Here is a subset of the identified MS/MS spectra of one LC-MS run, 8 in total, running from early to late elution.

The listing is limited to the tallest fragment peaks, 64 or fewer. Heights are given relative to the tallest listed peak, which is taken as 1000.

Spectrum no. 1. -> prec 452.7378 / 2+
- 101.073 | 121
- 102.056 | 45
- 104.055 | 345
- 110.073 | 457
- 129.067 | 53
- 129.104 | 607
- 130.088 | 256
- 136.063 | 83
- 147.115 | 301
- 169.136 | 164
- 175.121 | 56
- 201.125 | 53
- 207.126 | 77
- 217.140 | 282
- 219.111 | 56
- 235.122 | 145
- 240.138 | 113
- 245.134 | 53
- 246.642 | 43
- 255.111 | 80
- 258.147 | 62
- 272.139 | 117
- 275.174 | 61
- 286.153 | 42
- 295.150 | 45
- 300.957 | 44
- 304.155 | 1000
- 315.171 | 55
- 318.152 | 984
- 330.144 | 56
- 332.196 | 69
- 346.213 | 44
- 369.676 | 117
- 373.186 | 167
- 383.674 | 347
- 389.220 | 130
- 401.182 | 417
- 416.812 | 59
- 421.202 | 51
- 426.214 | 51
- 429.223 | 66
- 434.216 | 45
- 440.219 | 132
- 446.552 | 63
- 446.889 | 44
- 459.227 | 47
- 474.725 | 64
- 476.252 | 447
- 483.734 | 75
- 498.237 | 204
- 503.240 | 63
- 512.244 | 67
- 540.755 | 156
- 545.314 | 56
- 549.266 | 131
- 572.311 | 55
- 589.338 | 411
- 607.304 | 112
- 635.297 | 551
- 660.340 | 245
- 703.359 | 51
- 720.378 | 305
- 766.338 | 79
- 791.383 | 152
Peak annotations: 101.073 is imm Q, 104.055 is imm M, 129.104 is y1-H2O, 130.088 is y1-NH3, 147.115 is y1, 217.140 is a2, 245.134 is b2, 258.147 is y3-NH3, 275.174 is y3, 346.213 is y4, 545.314 is y6, 660.340 is y7, 791.383 is y8
Possible sequences:
#1 IMDAQAAGK	99%
Formula: C37H65N11O13S
Further peaks fit a co-eluting peptide: DREPHMLSGGQK, charge 3, m/z 452.23; its peaks: 272.139 is b2, 332.196 is y3, 389.220 is y4, 401.182 is b3, 476.252 is y5, 498.237 is b4, 589.338 is y6, 635.297 is b5, 720.378 is y7, 766.338 is b6

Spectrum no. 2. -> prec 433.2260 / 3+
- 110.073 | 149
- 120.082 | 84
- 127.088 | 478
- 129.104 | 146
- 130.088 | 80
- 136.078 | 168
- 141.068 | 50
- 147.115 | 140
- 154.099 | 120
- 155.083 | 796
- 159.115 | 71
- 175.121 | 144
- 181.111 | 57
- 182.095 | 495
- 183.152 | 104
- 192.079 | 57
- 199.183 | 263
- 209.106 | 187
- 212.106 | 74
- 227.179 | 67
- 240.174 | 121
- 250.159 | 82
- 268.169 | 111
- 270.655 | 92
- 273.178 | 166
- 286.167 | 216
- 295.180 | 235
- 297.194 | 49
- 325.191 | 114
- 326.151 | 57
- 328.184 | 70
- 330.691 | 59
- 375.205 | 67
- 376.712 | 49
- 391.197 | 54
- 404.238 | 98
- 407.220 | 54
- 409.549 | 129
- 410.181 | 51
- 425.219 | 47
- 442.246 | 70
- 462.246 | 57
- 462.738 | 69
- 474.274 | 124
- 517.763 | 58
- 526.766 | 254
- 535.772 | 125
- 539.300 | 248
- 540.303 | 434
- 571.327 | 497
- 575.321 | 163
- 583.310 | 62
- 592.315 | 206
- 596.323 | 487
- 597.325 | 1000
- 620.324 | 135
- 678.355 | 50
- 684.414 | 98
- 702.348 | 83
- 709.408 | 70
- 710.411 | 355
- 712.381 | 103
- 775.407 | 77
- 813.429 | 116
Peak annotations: 110.073 is imm H, 129.104 is y1-H2O, 130.088 is y1-NH3, 147.115 is y1, 181.111 is a2, 209.106 is b2, 273.178 is y4++, 330.691 is y5++, 409.549 is y10+++, 410.181 is b4, 775.407 is y6
Possible sequences:
#1 AHNSLDDLREK	90%
Formula: C53H88N18O20
Further peaks fit a co-eluting peptide: ILEQTHTVAER, charge 3, m/z 432.91; its peaks: 175.121 is y1, 227.179 is b2, 375.205 is y3, 474.274 is y4, 575.321 is y5, 712.381 is y6, 813.429 is y7

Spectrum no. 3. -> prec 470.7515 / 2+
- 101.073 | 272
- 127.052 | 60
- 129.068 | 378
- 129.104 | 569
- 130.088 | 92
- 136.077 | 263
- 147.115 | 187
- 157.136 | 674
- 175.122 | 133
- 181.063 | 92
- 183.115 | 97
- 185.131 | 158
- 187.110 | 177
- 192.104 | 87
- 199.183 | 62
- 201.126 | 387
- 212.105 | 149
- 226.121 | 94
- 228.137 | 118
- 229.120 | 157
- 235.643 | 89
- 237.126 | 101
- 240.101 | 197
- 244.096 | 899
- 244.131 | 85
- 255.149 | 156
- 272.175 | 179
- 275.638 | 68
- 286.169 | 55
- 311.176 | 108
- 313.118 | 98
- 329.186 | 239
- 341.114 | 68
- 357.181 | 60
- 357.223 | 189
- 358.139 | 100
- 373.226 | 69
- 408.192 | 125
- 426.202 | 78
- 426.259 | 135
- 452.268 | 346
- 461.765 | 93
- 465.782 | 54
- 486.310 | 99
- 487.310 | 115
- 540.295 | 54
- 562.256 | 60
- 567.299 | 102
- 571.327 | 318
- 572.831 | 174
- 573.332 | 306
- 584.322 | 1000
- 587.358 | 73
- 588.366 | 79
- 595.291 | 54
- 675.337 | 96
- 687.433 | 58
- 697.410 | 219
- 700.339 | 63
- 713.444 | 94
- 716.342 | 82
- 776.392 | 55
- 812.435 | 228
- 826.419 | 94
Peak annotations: 101.073 is a2, 129.068 is b2, 175.122 is y1, 235.643 is y4++, 244.096 is b3, 255.149 is y2-NH3, 272.175 is y2, 329.186 is a4, 357.181 is b4, 373.226 is y3, 452.268 is y4-H2O, 567.299 is y5-NH3, 584.322 is y5, 697.410 is y6, 812.435 is y7
Possible sequences:
#1 GADLNPTPR	99%
Formula: C39H65N13O14

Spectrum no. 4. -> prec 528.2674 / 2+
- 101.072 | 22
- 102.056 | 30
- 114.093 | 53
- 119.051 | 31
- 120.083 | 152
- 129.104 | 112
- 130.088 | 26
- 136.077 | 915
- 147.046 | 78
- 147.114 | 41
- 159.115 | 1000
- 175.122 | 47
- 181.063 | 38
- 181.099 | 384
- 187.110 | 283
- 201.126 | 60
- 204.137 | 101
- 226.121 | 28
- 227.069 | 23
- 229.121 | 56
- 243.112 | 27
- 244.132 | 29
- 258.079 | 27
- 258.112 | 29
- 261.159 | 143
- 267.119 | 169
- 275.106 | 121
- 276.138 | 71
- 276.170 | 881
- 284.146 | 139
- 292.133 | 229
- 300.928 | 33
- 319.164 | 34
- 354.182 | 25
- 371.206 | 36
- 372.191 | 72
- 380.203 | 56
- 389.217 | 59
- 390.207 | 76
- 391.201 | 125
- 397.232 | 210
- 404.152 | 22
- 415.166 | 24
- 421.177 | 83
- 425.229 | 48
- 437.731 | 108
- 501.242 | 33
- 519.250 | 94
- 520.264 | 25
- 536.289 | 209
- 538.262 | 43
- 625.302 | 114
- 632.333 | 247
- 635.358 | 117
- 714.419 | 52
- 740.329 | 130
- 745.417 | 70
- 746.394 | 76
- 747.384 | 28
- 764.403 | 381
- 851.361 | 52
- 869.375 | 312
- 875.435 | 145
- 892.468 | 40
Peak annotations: 101.072 is imm Q, 102.056 is imm E, 120.083 is imm F, 129.104 is y1-H2O, 130.088 is y1-NH3, 136.077 is imm Y, 147.114 is y1, 244.132 is y2-NH3, 261.159 is y2, 275.106 is b2-NH3, 292.133 is b2, 371.206 is y3-H2O, 372.191 is y3-NH3, 389.217 is y3, 404.152 is b3-NH3, 421.177 is b3, 437.731 is y7-H2O++, 536.289 is y4, 635.358 is y5, 746.394 is y6-H2O, 764.403 is y6, 875.435 is y7-NH3, 892.468 is y7
Possible sequences:
#1 YQEVFQNK	99%
Formula: C48H70N12O15

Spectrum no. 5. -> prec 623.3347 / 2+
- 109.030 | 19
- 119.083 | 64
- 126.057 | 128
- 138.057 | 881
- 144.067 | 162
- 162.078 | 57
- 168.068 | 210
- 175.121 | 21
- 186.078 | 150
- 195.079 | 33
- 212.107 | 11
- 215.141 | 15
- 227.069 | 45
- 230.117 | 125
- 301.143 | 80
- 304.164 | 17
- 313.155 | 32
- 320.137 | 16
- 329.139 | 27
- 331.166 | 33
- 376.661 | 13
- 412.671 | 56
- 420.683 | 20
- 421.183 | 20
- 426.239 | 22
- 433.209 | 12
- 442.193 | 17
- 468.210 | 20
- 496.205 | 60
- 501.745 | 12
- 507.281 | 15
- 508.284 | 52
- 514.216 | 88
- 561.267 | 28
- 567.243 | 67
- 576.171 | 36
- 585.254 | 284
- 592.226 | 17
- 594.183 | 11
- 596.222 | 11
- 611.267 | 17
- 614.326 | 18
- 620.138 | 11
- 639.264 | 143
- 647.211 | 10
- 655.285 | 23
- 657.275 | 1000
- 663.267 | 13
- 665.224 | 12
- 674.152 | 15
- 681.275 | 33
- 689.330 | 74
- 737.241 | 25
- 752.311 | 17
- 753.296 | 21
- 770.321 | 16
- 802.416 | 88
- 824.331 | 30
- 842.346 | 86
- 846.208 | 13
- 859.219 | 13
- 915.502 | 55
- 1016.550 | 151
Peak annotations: 175.121 is y1, 212.107 is b2-H2O, 230.117 is b2, 304.164 is y2, 313.155 is b3-H2O, 331.166 is b3, 426.239 is b4-H2O, 433.209 is y3, 561.267 is y4, 614.326 is precursor-H2O++, 689.330 is y5, 802.416 is y6, 915.502 is y7, 1016.550 is y8
Possible sequences:
#1 TQTLLQQEER	90%
Formula: C51H88N16O20

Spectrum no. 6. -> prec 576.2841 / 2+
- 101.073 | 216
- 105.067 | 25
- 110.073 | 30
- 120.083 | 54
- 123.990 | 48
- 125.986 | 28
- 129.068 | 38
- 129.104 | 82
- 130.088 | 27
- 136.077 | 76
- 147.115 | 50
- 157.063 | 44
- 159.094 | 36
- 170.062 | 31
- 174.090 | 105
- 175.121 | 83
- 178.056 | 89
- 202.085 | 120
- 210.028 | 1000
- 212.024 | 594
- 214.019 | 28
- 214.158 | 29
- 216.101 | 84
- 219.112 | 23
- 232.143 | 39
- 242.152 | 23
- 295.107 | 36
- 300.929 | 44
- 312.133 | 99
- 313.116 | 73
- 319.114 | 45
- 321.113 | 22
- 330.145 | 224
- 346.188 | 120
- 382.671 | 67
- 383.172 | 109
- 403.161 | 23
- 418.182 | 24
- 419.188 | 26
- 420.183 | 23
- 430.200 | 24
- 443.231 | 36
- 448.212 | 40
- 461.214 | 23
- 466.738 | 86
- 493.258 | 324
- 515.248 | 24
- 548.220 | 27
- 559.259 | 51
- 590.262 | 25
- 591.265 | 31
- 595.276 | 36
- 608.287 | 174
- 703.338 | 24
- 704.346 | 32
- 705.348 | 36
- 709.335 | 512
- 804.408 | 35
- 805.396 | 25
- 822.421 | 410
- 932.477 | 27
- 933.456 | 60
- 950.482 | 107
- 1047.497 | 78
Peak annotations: 101.073 is imm Q, 120.083 is imm F, 174.090 is a2, 175.121 is y1, 202.085 is b2, 214.158 is internal QL-CO, 216.101 is internal SQ, 242.152 is internal QL, 312.133 is b3-H2O, 313.116 is b3-NH3, 330.145 is b3, 346.188 is y3, 443.231 is b4, 466.738 is y8-H2O++, 493.258 is y4, 591.265 is y5-NH3, 608.287 is y5, 709.335 is y6, 804.408 is y7-H2O, 805.396 is y7-NH3, 822.421 is y7, 932.477 is y8-H2O, 933.456 is y8-NH3, 950.482 is y8
Possible sequences:
#1 NSQLTDFGNR	99%
Formula: C47H74N16O18

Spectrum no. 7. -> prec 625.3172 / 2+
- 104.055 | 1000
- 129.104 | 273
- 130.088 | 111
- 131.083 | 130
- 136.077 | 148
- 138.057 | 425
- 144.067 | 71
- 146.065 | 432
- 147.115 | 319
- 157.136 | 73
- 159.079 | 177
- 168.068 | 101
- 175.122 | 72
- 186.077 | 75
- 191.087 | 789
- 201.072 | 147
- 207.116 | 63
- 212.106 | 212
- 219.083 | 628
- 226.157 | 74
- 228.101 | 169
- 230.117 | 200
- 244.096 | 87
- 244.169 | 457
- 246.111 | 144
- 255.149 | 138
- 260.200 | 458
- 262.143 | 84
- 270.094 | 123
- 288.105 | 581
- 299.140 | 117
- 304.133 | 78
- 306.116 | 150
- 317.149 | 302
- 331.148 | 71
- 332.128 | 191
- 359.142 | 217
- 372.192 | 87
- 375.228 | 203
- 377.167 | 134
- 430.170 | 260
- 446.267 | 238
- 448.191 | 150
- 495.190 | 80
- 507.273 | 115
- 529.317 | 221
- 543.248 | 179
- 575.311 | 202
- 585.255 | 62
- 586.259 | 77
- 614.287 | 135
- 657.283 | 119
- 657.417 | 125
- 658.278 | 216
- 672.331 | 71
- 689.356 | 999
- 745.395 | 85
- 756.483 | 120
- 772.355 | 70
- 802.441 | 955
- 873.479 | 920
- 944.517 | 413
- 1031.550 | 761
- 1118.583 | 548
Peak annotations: 104.055 is imm M, 129.104 is y1-H2O, 130.088 is y1-NH3, 131.083 is internal SA-CO, 147.115 is y1, 159.079 is internal SA, 191.087 is a2, 201.072 is b2-H2O, 212.106 is internal SAA-H2O, 219.083 is b2, 228.101 is internal SSA-H2O, 230.117 is internal SAA, 244.096 is internal NE, 246.111 is internal SSA, 260.200 is y2, 288.105 is b3-H2O, 306.116 is b3, 317.149 is internal SSAA, 359.142 is b4-H2O, 375.228 is y3, 446.267 is y4, 448.191 is b5, 507.273 is y10-H2O++, 575.311 is y5, 672.331 is y6-NH3, 689.356 is y6, 802.441 is y7, 873.479 is y8, 944.517 is y9, 1031.550 is y10, 1118.583 is y11
Possible sequences:
#1 MSSAAINEADLK	99%
Formula: C51H88N14O20S

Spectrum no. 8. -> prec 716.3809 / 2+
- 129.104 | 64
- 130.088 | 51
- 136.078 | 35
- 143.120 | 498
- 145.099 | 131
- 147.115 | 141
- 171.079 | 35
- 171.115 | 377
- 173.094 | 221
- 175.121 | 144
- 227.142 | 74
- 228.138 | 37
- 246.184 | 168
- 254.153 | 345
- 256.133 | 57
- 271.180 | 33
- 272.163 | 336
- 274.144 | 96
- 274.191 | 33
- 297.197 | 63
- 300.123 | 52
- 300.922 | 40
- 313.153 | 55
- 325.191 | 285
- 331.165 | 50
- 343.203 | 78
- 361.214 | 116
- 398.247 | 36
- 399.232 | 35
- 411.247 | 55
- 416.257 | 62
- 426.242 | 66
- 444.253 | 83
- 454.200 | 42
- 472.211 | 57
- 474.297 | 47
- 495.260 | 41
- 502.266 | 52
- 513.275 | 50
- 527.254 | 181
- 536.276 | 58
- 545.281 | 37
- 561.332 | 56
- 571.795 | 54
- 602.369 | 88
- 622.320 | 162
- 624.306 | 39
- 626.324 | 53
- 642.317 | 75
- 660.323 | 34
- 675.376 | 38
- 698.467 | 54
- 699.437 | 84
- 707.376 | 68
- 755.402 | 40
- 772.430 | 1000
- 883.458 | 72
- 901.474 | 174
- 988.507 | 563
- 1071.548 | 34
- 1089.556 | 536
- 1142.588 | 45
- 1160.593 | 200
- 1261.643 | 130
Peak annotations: 129.104 is y1-H2O, 130.088 is y1-NH3, 143.120 is a2, 145.099 is internal TA-CO, 147.115 is y1, 171.115 is b2, 173.094 is internal TA, 246.184 is y2, 254.153 is b3-H2O, 256.133 is internal TAT-H2O, 272.163 is b3, 274.144 is internal TAT, 325.191 is b4-H2O, 343.203 is b4, 361.214 is y3, 416.257 is a5, 426.242 is b5-H2O, 444.253 is b5, 474.297 is y4, 513.275 is b6-H2O, 527.254 is internal PNSLD, 536.276 is y10-H2O++, 545.281 is y10++, 561.332 is y5, 571.795 is y11-H2O++, 622.320 is y12-H2O++, 626.324 is internal PNSLDV, 642.317 is b7-H2O, 660.323 is b7, 675.376 is y6, 707.376 is precursor-H2O++, 755.402 is y7-NH3, 772.430 is y7, 883.458 is y8-H2O, 901.474 is y8, 988.507 is y9, 1071.548 is b11, 1089.556 is y10, 1142.588 is y11-H2O, 1160.593 is y11, 1261.643 is y12
Possible sequences:
#1 GITATSEPNSLDVK	99%
Formula: C60H102N16O24

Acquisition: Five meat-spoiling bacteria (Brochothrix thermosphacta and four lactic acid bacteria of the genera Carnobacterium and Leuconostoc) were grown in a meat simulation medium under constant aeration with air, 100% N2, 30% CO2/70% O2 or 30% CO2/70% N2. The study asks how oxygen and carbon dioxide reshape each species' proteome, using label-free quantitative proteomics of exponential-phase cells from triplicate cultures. Recorded for this sample: material: bacterial cells; medium: meat simulation medium; time: exponential growth phase. The digest was prepared with trypsin. Which instrument and fragmentation? Q Exactive HF-X and HCD.